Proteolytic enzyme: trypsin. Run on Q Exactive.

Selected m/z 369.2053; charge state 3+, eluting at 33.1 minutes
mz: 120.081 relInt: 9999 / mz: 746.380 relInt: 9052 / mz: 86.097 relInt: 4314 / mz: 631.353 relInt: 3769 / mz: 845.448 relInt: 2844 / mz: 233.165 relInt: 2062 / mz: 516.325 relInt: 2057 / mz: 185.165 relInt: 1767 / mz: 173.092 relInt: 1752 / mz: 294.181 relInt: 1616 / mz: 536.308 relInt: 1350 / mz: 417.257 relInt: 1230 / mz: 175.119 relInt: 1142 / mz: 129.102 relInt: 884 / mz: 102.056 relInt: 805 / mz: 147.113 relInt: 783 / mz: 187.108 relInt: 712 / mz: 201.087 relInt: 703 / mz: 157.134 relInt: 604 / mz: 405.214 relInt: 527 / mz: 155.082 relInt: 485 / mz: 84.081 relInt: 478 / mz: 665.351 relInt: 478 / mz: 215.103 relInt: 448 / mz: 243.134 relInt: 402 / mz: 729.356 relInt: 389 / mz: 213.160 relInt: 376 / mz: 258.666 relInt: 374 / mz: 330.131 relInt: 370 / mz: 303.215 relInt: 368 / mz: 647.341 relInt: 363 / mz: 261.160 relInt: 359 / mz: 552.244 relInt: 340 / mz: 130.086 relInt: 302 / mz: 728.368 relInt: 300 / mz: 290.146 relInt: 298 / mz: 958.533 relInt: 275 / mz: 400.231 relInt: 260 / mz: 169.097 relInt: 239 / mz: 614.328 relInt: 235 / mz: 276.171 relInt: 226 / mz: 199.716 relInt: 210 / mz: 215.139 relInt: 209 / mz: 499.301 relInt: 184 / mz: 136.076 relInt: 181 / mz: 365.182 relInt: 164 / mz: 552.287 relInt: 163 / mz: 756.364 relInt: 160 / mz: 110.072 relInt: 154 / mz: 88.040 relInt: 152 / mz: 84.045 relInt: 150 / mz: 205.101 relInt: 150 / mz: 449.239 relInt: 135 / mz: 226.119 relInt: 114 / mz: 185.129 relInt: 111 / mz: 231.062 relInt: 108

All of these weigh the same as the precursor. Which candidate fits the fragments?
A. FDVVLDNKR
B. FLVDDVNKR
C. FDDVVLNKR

B
The b and y ions that match come to 4 for A, 10 for B and 4 for C.

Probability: 99%
Matched peaks:
mz,ion
84.081,Imm-K-17
86.097,Imm-L/I
88.040,Imm-D
120.081,Imm-F
175.119,y(1)
185.165,internal LV-28
187.108,internal VD-28
213.160,internal LV
215.103,internal VD
231.062,internal DD
233.165,a(2)
258.666,y(4)(2+)
261.160,b(2)
303.215,y(2)
330.131,internal VDD
365.182,y(6)-17(2+)
400.231,y(3)-17
417.257,y(3)
499.301,y(4)-17
516.325,y(4)
614.328,y(5)-17
631.353,y(5)
728.368,y(6)-18
729.356,y(6)-17
746.380,y(6)
845.448,y(7)
958.533,y(8)